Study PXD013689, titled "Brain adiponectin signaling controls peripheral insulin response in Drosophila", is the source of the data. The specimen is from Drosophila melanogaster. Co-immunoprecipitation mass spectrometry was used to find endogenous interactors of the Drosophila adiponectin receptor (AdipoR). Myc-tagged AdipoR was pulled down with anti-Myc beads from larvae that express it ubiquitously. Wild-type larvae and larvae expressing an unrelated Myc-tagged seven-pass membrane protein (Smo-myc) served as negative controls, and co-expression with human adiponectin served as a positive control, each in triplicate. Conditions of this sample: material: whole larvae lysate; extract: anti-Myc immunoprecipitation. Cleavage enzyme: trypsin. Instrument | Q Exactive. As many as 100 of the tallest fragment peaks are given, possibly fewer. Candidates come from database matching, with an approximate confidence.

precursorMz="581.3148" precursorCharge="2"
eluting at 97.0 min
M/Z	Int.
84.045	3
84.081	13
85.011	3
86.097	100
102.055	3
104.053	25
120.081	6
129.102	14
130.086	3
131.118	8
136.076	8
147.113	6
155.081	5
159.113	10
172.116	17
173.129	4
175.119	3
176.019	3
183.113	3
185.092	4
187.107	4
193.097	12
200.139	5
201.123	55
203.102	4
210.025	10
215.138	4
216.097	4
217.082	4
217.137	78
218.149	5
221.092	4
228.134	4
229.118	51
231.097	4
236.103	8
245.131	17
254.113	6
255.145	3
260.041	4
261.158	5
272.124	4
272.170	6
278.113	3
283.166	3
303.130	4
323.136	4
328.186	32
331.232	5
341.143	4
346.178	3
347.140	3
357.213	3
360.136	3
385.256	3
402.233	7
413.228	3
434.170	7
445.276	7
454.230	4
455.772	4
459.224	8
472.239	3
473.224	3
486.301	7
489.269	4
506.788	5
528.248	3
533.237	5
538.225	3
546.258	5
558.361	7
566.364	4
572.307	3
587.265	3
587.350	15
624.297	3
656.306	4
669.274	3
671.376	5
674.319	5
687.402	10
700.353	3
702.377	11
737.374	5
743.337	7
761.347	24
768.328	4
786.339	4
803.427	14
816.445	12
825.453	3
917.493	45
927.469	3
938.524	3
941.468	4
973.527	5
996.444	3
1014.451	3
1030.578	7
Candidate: MLTEELNLAK - firm, 99%
Modifications: none
Theoretical neutral mass: 1160.6111 Da
Matched intensity: 50%
Cleavages seen: 9 of 9
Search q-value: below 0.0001
From protein: Catalase (Cat, P17336)
Location: 493-502
Species: Drosophila melanogaster
Residues the ladder does not order: none
Annotation:
y1 147.113
y2 218.149
y3 331.232
y4 445.276
y5 558.361
y6 687.402
y7 816.445
y8 917.493
y9 1030.578
b2 245.131
b3 346.178
y1-H2O 129.102
y1-NH3 130.086
y2-H2O 200.139
y2-NH3 201.123
y9-H2O++ 506.788
a2 217.137
precursor-H2O++ 572.307
internal TE-CO 203.102
internal LT 215.138
internal LN 228.134
internal TE 231.097
internal TEE 360.136
internal LTEE 473.224
E-H2O immonium 84.045
K-NH3 immonium 84.081
L/I immonium 86.097
E immonium 102.055
M immonium 104.053
Likely interfering peptide: KGEKDIPGLTDTTIPR (3+, m/z 580.99): y1 175.119, y2 272.170, y3 385.256, y4 486.301, y5 587.350, b6 671.376, y6 702.377, y7 803.427, b9 938.524, y9 973.527